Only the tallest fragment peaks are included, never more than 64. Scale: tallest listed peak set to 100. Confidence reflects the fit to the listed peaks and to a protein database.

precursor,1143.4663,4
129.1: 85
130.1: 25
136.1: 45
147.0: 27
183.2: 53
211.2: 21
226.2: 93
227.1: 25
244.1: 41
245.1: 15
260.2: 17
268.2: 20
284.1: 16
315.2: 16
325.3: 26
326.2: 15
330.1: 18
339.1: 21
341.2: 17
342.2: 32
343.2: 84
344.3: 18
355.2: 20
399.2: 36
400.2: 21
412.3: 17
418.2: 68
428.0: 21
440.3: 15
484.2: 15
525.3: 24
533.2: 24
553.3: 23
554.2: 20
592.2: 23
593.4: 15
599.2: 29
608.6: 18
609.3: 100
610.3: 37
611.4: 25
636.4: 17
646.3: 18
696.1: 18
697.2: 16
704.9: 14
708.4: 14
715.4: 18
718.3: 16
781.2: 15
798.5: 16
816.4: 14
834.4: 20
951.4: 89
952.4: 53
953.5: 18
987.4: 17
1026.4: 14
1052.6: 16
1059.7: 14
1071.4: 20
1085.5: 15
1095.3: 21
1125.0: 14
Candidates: unknown
Measured neutral mass: 4569.836 Da

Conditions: Sample origin: Mus musculus. Recorded on Orbitrap Fusion Lumos. Expect fragment mass errors of up to 0.5 m/z.